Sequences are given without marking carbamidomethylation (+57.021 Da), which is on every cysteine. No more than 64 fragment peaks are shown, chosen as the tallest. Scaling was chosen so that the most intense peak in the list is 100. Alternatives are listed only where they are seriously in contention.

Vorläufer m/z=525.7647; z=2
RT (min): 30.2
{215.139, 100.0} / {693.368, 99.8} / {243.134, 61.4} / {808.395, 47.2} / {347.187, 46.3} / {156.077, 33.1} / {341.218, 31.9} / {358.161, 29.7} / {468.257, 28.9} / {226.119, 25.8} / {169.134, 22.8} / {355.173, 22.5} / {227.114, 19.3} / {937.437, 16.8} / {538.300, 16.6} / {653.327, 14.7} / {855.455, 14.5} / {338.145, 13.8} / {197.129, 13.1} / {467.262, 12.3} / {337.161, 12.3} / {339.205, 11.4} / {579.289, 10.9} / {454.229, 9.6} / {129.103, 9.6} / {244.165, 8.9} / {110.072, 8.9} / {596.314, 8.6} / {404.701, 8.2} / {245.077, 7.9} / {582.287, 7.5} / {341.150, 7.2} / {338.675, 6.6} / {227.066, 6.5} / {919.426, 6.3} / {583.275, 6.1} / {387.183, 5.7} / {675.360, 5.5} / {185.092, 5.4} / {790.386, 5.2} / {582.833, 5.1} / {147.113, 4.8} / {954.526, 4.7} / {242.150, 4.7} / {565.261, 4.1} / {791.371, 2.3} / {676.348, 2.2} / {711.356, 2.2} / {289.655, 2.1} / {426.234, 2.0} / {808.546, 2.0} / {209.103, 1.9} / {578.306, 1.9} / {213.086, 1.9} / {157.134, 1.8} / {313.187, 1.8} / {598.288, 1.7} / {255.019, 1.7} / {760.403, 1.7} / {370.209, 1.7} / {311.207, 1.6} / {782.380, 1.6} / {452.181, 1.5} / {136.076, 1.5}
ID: IEDPQIQAH
Confidence: high, 99%
Close rivals: nothing close
Modifications: none; Matched intensity: 80%; Bonds covered: 8 of 8; From protein: Mediator of RNA polymerase II transcription subunit 17 (MED17, Q9NVC6); Taxon: Homo sapiens; Order not shown by the fragments: none
Interpreted peaks: imm. H (110.072) | y1 (156.077) | internal DP-28 (185.092) | y2-18 (209.103) | internal DP (213.086) | a2 (215.139) | y4-17^2 (226.119) | internal ED-18 (227.066) | y2 (227.114) | internal QI (242.150) | b2 (243.134) | internal ED (245.077) | internal IQA (313.187) | y3-18 (337.161) | y3-17 (338.145) | y6-17^2 (338.675) | internal PQI (339.205) | y6^2 (347.187) | y3 (355.173) | b3 (358.161) | internal QIQ (370.209) | y7^2 (404.701) | internal DPQI (454.229) | internal PQIQ (467.262) | y4 (468.257) | internal PQIQA (538.300) | b5-18 (565.261) | y5-17 (579.289) | b5 (583.275) | y5 (596.314) | y6-17 (676.348) | y6 (693.368) | y7-18 (790.386) | y7-17 (791.371) | y7 (808.395) | y8-18 (919.426) | y8 (937.437)

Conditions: The sample derives from Homo sapiens. Fragmentation used: HCD.